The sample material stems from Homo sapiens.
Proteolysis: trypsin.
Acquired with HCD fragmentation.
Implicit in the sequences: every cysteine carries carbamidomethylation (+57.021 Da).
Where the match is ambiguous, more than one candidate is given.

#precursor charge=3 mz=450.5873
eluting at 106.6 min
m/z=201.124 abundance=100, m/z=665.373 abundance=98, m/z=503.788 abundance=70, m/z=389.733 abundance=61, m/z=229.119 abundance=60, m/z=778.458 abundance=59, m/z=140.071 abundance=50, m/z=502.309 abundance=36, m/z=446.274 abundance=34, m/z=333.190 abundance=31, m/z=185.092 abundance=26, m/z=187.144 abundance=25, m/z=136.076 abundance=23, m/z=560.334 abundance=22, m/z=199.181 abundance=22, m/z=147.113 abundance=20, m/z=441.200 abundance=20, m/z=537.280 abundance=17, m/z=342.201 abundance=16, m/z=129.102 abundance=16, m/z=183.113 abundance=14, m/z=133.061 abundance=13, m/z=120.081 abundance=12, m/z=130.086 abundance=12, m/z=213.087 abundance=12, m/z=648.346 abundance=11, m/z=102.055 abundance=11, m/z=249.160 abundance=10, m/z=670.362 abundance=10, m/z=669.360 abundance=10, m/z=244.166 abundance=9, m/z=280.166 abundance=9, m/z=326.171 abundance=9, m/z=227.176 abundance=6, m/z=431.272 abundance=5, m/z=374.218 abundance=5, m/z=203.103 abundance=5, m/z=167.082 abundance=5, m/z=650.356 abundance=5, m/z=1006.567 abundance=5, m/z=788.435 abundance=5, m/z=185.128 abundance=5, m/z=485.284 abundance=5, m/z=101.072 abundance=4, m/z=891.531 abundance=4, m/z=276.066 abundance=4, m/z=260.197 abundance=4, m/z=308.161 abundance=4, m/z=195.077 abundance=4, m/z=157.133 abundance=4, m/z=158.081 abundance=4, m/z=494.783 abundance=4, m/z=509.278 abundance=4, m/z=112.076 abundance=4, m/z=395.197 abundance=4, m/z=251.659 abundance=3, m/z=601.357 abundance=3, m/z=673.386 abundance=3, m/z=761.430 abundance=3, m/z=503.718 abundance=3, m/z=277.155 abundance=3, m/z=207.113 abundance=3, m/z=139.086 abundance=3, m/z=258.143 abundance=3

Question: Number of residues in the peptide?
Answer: The peptide has 11 residues.

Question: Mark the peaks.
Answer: y1 147.113, y3 431.272, y4 502.309, y4++ 251.659, y5 665.373, y5++ 333.190, y6 778.458, y6++ 389.733, y7++ 446.274, y8 1006.567, y8++ 503.788, y9++ 560.334, y1-H2O 129.102, y1-NH3 130.086, y2-NH3 258.143, y4-NH3 485.284, y5-NH3 648.346, y6-NH3 761.430, y8-H2O++ 494.783, b2-H2O 213.087, b3-H2O 326.171, b4-H2O 441.200, a1 102.055, a2 203.103, int. IL-CO 199.181, int. LD-CO 201.124, int. IL 227.176, int. LD 229.119, int. LY-CO 249.160, int. LY 277.155, int. LDI 342.201, imm Q 101.072, imm Y 136.076

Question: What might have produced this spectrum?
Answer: ETLDILYARQK, probability 0.99

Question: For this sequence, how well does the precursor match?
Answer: Theoretical m/z 450.5856; mass error +3.7 ppm.

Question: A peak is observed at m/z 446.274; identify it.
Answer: The signal at m/z 446.274 is annotated y7++: the last 7 residues (ILYARQK), charge 2+.

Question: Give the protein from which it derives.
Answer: Citramalyl-CoA lyase, mitochondrial (CLYBL, Q8N0X4), residues 218 to 228.